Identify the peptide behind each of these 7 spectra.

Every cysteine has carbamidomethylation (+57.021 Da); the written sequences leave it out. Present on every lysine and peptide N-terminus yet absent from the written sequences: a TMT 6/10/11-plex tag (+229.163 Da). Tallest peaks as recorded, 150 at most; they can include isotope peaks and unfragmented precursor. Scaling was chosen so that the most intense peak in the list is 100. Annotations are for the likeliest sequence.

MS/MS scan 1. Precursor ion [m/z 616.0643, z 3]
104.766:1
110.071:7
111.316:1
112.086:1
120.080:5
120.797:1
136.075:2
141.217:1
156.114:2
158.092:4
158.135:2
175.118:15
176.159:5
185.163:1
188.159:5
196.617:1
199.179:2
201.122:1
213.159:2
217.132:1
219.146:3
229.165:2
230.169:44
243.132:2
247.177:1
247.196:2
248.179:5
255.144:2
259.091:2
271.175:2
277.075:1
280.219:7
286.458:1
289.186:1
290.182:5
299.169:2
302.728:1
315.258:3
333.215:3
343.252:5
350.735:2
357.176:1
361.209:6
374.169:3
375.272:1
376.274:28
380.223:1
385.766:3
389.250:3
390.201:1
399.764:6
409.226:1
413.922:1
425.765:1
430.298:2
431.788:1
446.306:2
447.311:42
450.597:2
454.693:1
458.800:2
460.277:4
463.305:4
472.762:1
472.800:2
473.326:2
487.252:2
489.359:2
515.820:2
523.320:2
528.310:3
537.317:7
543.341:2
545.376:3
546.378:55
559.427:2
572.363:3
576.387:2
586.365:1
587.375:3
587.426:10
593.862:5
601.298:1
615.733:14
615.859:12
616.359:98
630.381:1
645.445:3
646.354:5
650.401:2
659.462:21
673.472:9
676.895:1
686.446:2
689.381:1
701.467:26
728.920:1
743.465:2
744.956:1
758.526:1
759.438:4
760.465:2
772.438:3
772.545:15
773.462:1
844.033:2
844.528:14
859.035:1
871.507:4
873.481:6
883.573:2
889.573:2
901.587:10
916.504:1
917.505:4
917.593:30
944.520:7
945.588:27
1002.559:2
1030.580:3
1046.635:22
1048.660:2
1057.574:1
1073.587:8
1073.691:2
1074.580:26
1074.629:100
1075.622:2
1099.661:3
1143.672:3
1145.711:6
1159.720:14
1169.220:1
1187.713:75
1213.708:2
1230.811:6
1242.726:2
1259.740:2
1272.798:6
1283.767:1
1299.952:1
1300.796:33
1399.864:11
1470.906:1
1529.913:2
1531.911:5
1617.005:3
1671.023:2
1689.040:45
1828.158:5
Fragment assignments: 376.274 (y1 +K), 447.311 (y2 +A), 546.378 (y3 +V), 659.462 (y4 +I), 772.545 (y5 +L), 901.587 (y6 +E), 1048.660 (y7 +F), 1145.711 (y8 +P), 1259.740 (y9 +N), 630.381 (y9++), 587.426 (b1 +K), 701.467 (b2 +N), 399.764 (b3++ +P), 945.588 (b4 +F), 1074.629 (b5 +E), 1187.713 (b6 +L), 1300.796 (b7 +I), 1399.864 (b8 +V), 1470.906 (b9 +A), 883.573 (y6-H2O), 515.820 (y7-H2O++), 1242.726 (y9-NH3), 1283.767 (b7-NH3), 559.427 (a1), 673.472 (a2), 917.593 (a4), 1046.635 (a5), 1159.720 (a6), 1272.798 (a7), 185.163 (internal-IV-CO), 213.159 (internal-IV), 243.132 (internal-EL), 374.169 (internal-PFE), 390.201 (internal-FEL), 487.252 (internal-PFEL), 120.080 (immonium F), 230.169 (cleaved tag)
Top candidate: KNPFELIVAK 99%

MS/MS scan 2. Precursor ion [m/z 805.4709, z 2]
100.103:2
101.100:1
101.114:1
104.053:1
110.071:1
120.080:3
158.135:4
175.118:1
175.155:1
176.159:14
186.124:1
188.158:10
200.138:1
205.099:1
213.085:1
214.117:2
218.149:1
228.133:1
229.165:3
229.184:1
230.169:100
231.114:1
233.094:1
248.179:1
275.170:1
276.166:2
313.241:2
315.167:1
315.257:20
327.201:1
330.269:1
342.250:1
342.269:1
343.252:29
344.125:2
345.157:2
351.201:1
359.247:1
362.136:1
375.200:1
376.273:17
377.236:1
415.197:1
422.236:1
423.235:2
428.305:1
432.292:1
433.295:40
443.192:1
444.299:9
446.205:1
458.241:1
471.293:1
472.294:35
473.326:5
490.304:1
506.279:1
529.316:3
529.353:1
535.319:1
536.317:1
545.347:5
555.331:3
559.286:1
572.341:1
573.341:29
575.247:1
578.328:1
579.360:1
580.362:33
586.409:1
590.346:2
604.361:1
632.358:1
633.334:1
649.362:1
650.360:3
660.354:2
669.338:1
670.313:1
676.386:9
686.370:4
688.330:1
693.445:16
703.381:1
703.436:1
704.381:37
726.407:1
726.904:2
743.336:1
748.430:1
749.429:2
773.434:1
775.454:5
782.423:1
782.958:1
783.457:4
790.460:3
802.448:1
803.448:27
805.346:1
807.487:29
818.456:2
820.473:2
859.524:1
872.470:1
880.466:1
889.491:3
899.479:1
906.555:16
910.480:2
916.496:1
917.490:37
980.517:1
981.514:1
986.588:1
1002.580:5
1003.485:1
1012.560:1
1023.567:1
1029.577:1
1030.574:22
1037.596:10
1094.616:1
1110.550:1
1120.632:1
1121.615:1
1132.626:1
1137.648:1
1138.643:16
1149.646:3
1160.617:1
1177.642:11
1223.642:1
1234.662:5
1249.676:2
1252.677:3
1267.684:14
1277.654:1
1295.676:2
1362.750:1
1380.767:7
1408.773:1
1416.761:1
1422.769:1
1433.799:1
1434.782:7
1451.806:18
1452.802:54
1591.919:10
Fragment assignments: 376.273 (y1 +K), 433.295 (y2 +G), 580.362 (y3 +F), 693.445 (y4 +L), 807.487 (y5 +N), 906.555 (y6 +V), 1037.596 (y7 +M), 1138.643 (y8 +T), 1267.684 (y9 +E), 343.252 (b1 +L), 472.294 (b2 +E), 573.341 (b3 +T), 704.381 (b4 +M), 803.448 (b5 +V), 917.490 (b6 +N), 1030.574 (b7 +L), 1177.642 (b8 +F), 1234.662 (b9 +G), 359.247 (y1-NH3), 790.460 (y5-NH3), 1120.632 (y8-H2O), 1121.615 (y8-NH3), 1249.676 (y9-H2O), 555.331 (b3-H2O), 686.370 (b4-H2O), 899.479 (b6-H2O), 1012.560 (b7-H2O), 1160.617 (b8-NH3), 315.257 (a1), 444.299 (a2), 545.347 (a3), 676.386 (a4), 775.454 (a5), 889.491 (a6), 1002.580 (a7), 1149.646 (a8), 186.124 (internal-VN-CO), 200.138 (internal-NL-CO), 205.099 (internal-TM-CO), 214.117 (internal-VN), 228.133 (internal-NL), 231.114 (internal-MV), 233.094 (internal-TM), 327.201 (internal-VNL), 344.125 (internal-ETM-H2O), 345.157 (internal-MVN), 362.136 (internal-ETM), 375.200 (internal-NLF), 446.205 (internal-TMVN), 458.241 (internal-MVNL), 104.053 (immonium M), 120.080 (immonium F), 230.169 (cleaved tag)
Top candidate: LETMVNLFGK 99%

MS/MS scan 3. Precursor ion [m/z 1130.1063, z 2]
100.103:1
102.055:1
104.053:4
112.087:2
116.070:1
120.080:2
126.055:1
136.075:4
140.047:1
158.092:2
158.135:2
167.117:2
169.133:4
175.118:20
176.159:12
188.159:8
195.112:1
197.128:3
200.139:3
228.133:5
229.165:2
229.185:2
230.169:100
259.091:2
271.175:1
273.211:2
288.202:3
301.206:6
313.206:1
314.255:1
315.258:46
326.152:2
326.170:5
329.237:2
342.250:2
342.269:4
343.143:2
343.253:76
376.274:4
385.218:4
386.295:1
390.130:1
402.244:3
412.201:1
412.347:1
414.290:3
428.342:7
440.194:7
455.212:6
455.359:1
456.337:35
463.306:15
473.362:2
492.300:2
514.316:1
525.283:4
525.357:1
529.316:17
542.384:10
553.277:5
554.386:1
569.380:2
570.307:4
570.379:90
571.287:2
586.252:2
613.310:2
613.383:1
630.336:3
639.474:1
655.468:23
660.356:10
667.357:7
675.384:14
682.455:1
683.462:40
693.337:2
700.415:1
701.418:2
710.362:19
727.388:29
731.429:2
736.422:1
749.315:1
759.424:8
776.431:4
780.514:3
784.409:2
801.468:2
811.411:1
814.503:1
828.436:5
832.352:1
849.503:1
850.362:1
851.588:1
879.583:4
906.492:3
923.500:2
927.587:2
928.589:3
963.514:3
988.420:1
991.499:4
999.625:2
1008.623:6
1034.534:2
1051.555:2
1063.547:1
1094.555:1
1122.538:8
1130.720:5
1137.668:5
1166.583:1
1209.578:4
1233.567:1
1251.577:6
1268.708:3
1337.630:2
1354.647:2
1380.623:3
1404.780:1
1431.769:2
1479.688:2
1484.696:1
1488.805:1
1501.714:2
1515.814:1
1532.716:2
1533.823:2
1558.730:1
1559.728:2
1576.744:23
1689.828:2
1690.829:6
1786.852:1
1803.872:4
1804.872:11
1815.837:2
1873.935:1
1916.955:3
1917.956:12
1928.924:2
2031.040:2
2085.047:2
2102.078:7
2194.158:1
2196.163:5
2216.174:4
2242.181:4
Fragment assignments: 175.118 (y1 +R), 288.202 (y2 +I), 402.244 (y3 +N), 630.336 (y5 +PM), 727.388 (y6 +P), 828.436 (y7 +T), 991.499 (y8 +Y), 1122.538 (y9 +M), 1251.577 (y10 +E), 1380.623 (y11 +E), 1479.688 (y12 +V), 1576.744 (y13 +P), 1689.828 (y14 +L), 1803.872 (y15 +N), 1916.955 (y16 +I), 343.253 (b1 +I), 456.337 (b2 +I), 570.379 (b3 +N), 683.462 (b4 +L), 780.514 (b5 +P), 879.583 (b6 +V), 1008.623 (b7 +E), 1137.668 (b8 +E), 1268.708 (b9 +M), 1431.769 (b10 +Y), 158.092 (y1-NH3), 271.175 (y2-NH3), 385.218 (y3-NH3), 613.310 (y5-NH3), 710.362 (y6-NH3), 811.411 (y7-NH3), 1233.567 (y10-H2O), 1558.730 (y13-H2O), 1559.728 (y13-NH3), 1786.852 (y15-NH3), 315.258 (a1), 428.342 (a2), 542.384 (a3), 655.468 (a4), 851.588 (a6), 167.117 (internal-PP-CO), 169.133 (internal-PV-CO), 195.112 (internal-PP), 197.128 (internal-PV), 200.139 (internal-IN-CO), 228.133 (internal-IN), 259.091 (internal-EE), 326.152 (internal-PPM), 326.170 (internal-PVE), 343.143 (internal-PMN), 390.130 (internal-EEM), 440.194 (internal-PPMN), 455.212 (internal-PVEE), 553.277 (internal-PPMNI), 586.252 (internal-PVEEM), 749.315 (internal-PVEEMY), 102.055 (immonium E), 104.053 (immonium M), 112.087 (immonium R-NH3), 136.075 (immonium Y), 230.169 (cleaved tag)
Top candidate: IINLPVEEMYTPPMNIR 99%

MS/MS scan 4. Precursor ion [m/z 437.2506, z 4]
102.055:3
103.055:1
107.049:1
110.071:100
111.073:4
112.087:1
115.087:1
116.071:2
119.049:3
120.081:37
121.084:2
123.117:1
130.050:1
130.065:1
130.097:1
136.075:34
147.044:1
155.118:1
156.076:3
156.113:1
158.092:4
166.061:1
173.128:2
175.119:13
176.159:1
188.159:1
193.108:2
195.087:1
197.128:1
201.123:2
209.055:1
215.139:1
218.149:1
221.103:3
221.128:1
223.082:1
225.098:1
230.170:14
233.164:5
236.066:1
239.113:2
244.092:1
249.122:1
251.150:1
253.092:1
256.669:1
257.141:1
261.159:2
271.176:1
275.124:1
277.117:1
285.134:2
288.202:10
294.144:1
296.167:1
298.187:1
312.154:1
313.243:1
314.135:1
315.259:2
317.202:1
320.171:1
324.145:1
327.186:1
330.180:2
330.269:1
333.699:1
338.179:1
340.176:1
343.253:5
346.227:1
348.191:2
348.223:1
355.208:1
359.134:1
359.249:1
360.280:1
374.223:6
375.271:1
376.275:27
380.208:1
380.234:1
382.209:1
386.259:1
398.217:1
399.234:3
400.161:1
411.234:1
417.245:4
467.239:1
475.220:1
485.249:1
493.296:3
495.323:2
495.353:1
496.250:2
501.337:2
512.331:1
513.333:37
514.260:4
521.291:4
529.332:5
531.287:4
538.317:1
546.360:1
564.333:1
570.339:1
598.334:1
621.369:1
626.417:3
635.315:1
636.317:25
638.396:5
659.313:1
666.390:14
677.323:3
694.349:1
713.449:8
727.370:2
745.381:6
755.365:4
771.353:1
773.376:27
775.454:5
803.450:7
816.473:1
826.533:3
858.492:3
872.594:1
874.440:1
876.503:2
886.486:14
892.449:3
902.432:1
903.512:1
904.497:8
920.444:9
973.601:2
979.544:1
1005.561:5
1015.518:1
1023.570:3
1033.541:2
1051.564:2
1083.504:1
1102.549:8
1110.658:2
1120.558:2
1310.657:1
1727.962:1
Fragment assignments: 376.275 (y1 +K), 513.333 (y2 +H), 626.417 (y3 +I), 713.449 (y4 +S), 826.533 (y5 +I), 973.601 (y6 +F), 1110.658 (y7 +H), 317.202 (b1 +S), 374.223 (b2 +G), 521.291 (b3 +F), 636.317 (b4 +D), 773.376 (b5 +H), 920.444 (b6 +F), 1120.558 (b8 +IS), 359.249 (y1-NH3), 495.323 (y2-H2O), 348.223 (y4-H2O++), 755.365 (b5-H2O), 902.432 (b6-H2O), 1015.518 (b7-H2O), 1102.549 (b8-H2O), 346.227 (a2), 493.296 (a3), 745.381 (a5), 892.449 (a6), 173.128 (internal-IS-CO), 201.123 (internal-IS), 225.098 (internal-DH-CO), 233.164 (internal-FI-CO), 251.150 (internal-IH), 253.092 (internal-DH), 257.141 (internal-HF-CO), 261.159 (internal-FI), 285.134 (internal-HF), 320.171 (internal-SIH-H2O), 330.180 (internal-FIS-H2O), 338.179 (internal-SIH), 348.191 (internal-FIS), 398.217 (internal-HFI), 400.161 (internal-FDH), 485.249 (internal-HFIS), 110.071 (immonium H), 120.081 (immonium F), 230.170 (cleaved tag), 111.073 (immonium H isotope), 121.084 (immonium F isotope)
Top candidate: SGFDHFISIHK 99%

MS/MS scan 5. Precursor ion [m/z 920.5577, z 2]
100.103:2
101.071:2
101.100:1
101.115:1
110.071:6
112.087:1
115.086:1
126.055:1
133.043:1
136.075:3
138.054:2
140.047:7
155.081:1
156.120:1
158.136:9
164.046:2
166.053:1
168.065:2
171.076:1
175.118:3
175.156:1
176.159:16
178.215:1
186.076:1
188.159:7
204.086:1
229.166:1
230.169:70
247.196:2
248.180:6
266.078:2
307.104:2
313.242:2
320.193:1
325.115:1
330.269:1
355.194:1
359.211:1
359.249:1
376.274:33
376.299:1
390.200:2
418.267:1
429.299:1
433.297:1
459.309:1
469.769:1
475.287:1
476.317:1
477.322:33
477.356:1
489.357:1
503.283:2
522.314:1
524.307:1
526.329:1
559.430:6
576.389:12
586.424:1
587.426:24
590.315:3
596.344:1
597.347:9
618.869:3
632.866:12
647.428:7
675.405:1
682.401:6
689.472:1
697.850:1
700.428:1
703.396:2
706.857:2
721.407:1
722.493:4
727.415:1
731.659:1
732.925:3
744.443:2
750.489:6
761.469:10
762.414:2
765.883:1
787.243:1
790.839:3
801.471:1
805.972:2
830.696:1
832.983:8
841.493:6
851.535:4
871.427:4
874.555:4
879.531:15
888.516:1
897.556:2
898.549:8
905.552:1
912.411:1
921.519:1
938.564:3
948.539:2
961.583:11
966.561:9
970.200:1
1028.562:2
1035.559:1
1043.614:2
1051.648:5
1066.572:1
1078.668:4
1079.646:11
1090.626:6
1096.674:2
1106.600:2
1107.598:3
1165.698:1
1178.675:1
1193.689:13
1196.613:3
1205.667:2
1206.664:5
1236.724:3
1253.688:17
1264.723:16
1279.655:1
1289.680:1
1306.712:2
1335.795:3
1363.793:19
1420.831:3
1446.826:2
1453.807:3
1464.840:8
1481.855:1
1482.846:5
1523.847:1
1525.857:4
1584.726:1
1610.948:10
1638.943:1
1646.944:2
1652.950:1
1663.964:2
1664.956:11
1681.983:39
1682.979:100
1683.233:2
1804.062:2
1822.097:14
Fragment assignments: 376.274 (y1 +K), 477.322 (y2 +T), 576.389 (y3 +V), 647.428 (y4 +A), 761.469 (y5 +N), 874.555 (y6 +I), 961.583 (y7 +S), 1090.626 (y8 +E), 1253.688 (y9 +Y), 587.426 (b1 +K), 750.489 (b2 +Y), 879.531 (b3 +E), 966.561 (b4 +S), 1079.646 (b5 +I), 1193.689 (b6 +N), 597.347 (b6++), 1264.723 (b7 +A), 632.866 (b7++), 1363.793 (b8 +V), 682.401 (b8++), 1464.840 (b9 +T), 732.925 (b9++), 359.249 (y1-NH3), 459.309 (y2-H2O), 744.443 (y5-NH3), 1446.826 (b9-H2O), 559.430 (a1), 722.493 (a2), 851.535 (a3), 938.564 (a4), 1051.648 (a5), 1165.698 (a6), 1236.724 (a7), 1335.795 (a8), 136.075 (immonium Y), 230.169 (cleaved tag)
Top candidate: KYESINAVTK 99%

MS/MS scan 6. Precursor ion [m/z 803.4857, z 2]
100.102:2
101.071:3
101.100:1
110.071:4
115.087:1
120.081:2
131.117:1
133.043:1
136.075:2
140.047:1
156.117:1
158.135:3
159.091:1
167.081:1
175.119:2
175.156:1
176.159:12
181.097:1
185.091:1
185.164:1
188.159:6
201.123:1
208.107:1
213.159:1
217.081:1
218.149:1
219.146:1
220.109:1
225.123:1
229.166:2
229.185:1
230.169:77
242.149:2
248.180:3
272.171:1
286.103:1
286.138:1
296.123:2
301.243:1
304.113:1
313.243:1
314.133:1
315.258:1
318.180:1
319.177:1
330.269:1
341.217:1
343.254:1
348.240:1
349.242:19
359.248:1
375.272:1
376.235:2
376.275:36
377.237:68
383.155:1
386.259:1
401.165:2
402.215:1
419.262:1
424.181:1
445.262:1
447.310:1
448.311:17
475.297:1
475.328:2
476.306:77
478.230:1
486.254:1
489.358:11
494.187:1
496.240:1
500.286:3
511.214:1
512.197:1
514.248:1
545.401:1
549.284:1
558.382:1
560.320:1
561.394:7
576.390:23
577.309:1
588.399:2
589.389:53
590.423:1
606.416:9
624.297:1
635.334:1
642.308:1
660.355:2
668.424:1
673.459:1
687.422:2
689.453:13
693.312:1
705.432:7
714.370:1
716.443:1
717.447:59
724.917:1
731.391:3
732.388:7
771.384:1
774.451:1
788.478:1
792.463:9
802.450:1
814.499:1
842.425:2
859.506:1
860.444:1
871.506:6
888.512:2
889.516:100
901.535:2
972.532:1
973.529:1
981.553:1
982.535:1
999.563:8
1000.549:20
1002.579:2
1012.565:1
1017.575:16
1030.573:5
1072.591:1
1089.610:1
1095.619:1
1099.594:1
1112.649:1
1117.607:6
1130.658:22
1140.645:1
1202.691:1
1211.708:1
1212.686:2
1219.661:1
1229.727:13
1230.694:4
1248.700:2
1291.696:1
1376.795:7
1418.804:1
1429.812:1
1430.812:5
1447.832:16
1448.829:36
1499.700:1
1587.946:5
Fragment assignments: 376.275 (y1 +K), 489.358 (y2 +L), 576.390 (y3 +S), 705.432 (y4 +E), 792.463 (y5 +S), 889.516 (y6 +P), 445.262 (y6++), 1017.575 (y7 +Q), 1130.658 (y8 +I), 1229.727 (y9 +V), 377.237 (b1 +F), 476.306 (b2 +V), 589.389 (b3 +I), 717.447 (b4 +Q), 814.499 (b5 +P), 901.535 (b6 +S), 1030.573 (b7 +E), 1117.607 (b8 +S), 1230.694 (b9 +L), 359.248 (y1-NH3), 558.382 (y3-H2O), 687.422 (y4-H2O), 774.451 (y5-H2O), 871.506 (y6-H2O), 999.563 (y7-H2O), 1000.549 (y7-NH3), 500.286 (y7-H2O++), 1112.649 (y8-H2O), 1211.708 (y9-H2O), 1012.565 (b7-H2O), 1099.594 (b8-H2O), 1212.686 (b9-H2O), 349.242 (a1), 448.311 (a2), 561.394 (a3), 689.453 (a4), 1002.579 (a7), 1089.610 (a8), 1202.691 (a9), 167.081 (internal-PS-H2O), 185.091 (internal-PS), 185.164 (internal-VI-CO), 201.123 (internal-SL), 213.159 (internal-VI), 217.081 (internal-SE), 242.149 (internal-IQ), 286.103 (internal-SES-H2O), 296.123 (internal-PSE-H2O), 304.113 (internal-SES), 314.133 (internal-PSE), 341.217 (internal-VIQ), 401.165 (internal-PSES), 514.248 (internal-PSESL), 101.071 (immonium Q), 120.081 (immonium F), 230.169 (cleaved tag)
Top candidate: FVIQPSESLK 99%

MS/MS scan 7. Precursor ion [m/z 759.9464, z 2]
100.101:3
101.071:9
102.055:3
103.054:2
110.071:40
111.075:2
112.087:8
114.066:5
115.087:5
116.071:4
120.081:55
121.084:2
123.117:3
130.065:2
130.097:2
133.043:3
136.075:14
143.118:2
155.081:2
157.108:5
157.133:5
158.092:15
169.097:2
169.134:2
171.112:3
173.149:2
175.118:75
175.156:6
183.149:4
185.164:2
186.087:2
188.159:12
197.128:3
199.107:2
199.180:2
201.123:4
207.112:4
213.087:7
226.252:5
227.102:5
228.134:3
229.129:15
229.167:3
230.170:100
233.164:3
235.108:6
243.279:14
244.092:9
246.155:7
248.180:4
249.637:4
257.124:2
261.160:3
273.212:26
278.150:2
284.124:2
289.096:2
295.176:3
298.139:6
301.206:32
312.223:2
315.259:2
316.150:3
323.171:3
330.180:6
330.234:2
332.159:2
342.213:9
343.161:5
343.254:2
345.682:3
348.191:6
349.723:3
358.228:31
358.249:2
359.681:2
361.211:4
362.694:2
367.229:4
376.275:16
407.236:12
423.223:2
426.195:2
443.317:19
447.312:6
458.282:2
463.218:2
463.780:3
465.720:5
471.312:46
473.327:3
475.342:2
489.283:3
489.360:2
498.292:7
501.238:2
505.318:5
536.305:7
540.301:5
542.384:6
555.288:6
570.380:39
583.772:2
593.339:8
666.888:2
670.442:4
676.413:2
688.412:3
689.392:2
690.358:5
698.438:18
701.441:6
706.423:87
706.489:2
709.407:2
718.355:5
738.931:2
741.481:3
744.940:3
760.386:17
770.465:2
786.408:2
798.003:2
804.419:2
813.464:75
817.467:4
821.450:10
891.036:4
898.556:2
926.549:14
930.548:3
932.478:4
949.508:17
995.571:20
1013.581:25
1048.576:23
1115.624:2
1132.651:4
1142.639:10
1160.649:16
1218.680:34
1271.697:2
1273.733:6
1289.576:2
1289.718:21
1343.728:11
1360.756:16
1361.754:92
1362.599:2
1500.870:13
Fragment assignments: 175.118 (y1 +R), 246.155 (y2 +A), 593.339 (y5 +SFL), 706.423 (y6 +L), 821.450 (y7 +D), 949.508 (y8 +Q), 1048.576 (y9 +V), 1218.680 (y11 +GL), 301.206 (b1 +A), 358.228 (b2 +G), 471.312 (b3 +L), 570.380 (b4 +V), 698.438 (b5 +Q), 813.464 (b6 +D), 926.549 (b7 +L), 1013.581 (b8 +S), 1160.649 (b9 +F), 1273.733 (b10 +L), 157.108 (y1-H2O), 158.092 (y1-NH3), 229.129 (y2-NH3), 342.213 (y3-NH3), 489.283 (y4-NH3), 688.412 (y6-H2O), 689.392 (y6-NH3), 804.419 (y7-NH3), 932.478 (y8-NH3), 995.571 (b8-H2O), 1142.639 (b9-H2O), 273.212 (a1), 330.234 (a2), 443.317 (a3), 542.384 (a4), 670.442 (a5), 898.556 (a7), 1132.651 (a9), 143.118 (internal-GL-CO), 171.112 (internal-GL), 201.123 (internal-LS), 207.112 (internal-SF-CO), 228.134 (internal-VQ), 233.164 (internal-FL-CO), 235.108 (internal-SF), 244.092 (internal-QD), 261.160 (internal-FL), 298.139 (internal-DLS-H2O), 316.150 (internal-DLS), 330.180 (internal-LSF-H2O), 343.161 (internal-VQD), 348.191 (internal-LSF), 463.218 (internal-DLSF), 101.071 (immonium Q), 112.087 (immonium R-NH3), 120.081 (immonium F), 230.170 (cleaved tag), 121.084 (immonium F isotope)
Top candidate: AGLVQDLSFLAR 99%

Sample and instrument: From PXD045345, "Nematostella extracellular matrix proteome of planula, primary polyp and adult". The sample was taken from Nematostella vectensis. Proteins were digested with trypsin. Mass spectrometer used: Q Exactive.